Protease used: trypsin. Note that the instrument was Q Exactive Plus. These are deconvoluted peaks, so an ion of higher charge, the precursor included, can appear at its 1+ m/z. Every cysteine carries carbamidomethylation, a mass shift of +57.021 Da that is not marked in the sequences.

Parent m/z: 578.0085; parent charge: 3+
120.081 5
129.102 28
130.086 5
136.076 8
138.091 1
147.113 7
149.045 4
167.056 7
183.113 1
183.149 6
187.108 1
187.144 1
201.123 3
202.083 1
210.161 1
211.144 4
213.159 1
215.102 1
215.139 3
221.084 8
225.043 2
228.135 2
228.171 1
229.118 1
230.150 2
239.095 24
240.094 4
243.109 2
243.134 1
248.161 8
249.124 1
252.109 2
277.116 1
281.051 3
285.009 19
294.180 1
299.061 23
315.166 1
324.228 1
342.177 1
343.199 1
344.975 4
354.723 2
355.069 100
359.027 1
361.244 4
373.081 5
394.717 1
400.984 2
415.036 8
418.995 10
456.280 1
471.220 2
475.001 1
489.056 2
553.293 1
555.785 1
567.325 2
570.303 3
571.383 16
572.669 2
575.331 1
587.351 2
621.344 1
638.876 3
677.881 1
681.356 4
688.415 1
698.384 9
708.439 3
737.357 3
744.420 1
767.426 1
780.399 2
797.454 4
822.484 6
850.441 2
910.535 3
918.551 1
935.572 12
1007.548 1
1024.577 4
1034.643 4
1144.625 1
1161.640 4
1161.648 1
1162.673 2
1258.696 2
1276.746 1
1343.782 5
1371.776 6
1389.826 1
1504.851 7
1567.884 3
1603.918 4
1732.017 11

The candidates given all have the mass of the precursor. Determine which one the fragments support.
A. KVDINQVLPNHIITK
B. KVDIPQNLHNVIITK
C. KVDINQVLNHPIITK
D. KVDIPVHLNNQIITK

C = KVDINQVLNHPIITK. How many b and y ions match? 20 for A, 13 for B, 24 for C and 13 for D.

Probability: 99%
Assigned peaks:
- 129.102: y1-H2O
- 571.383: y5
- 935.572: y8
- 1732.017: parent
- 698.384: b6
- 248.161: y2
- 147.113: y1
- 1504.851: y13
- 822.484: y7
- 1371.776: b12
- 130.086: y1-NH3
- 1343.782: a12
- 361.244: y3
- 1024.577: b9
- 797.454: b7
- 1603.918: y14
- 1161.640: b10
- 1034.643: y9
- 211.144: b2-NH3
- 681.356: b6-NH3
- 708.439: y6
- 638.876: y11 2+
- 1567.884: b14-H2O
- 910.535: b8
- 1258.696: b11
- 354.723: y6 2+
- 471.220: DINQ internal
- 230.150: y2-H2O
- 1007.548: b9-NH3
- 1389.826: y12
- 918.551: y8-NH3
- 553.293: b5-NH3
- 343.199: b3
- 324.228: PII internal
- 228.171: b2
- 342.177: NQV internal
- 744.420: y13-NH3 2+
- 677.881: b12-NH3 2+
- 621.344: b11-NH3 2+
- 210.161: b2-H2O
- 1144.625: b10-NH3
- 456.280: b4
- 1276.746: y11